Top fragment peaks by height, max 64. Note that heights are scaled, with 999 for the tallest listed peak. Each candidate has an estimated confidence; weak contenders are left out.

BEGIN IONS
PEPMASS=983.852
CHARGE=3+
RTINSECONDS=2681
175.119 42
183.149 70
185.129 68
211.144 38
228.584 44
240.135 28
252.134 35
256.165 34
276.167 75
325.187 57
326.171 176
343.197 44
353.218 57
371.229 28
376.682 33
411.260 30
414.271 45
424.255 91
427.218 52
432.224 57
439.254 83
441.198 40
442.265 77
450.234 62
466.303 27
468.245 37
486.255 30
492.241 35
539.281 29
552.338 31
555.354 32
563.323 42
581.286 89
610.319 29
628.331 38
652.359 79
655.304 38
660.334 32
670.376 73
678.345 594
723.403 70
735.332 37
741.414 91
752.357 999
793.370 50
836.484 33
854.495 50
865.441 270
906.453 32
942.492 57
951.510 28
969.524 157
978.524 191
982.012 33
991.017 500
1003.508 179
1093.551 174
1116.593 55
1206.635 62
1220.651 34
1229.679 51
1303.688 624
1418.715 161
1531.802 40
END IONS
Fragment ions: 175.119 [y1], 276.167 [y2], 492.241 [y4], 655.304 [y5], 752.357 [y6], 376.682 [y6^2+], 865.441 [y7], 978.524 [y8], 1093.551 [y9], 1206.635 [y10], 1303.688 [y11], 1418.715 [y12], 1531.802 [y13], 942.492 [y17^2+], 991.017 [y18^2+], 185.129 [b2], 256.165 [b3], 343.197 [b4], 442.265 [b5], 555.354 [b6], 670.376 [b7], 741.414 [b8], 854.495 [b9], 969.524 [b10], 1220.651 [b13], 735.332 [y6-17], 982.012 [y18-18^2+], 325.187 [b4-18], 424.255 [b5-18], 723.403 [b8-18], 836.484 [b9-18], 951.510 [b10-18], 414.271 [a5], 183.149 [int(PL-28)], 211.144 [int(PL)], 252.134 [int(PPG)], 326.171 [int(LDP)], 371.229 [int(ASVL)], 427.218 [int(PTLD)], 439.254 [int(LDPL)], 441.198 [int(DPLD)], 450.234 [int(PPGPT)], 552.338 [int(PLDLL)]
Interpretation: LAASVLDALDPPGPTLDPLDLLPYSETR - confident, 99%
Molecular formula: C133H213N31O44
Calculated mass: 2948.5383 Da
Bonds covered: 23 of 27
Protein: Zinc finger CCCH domain-containing protein 7B (ZC3H7B, Q9UGR2)

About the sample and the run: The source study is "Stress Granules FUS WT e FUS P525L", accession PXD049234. In terms of species, the sample is from Homo sapiens. Conditions of this sample: material: stress granule immunoprecipitate; genotype: FUS P525L; treatment: anti-GFP pull-down (GFP-G3BP1); stress: sodium arsenite 0.5 mM. Enzyme: trypsin. Measured on Orbitrap Exploris 480 (HCD).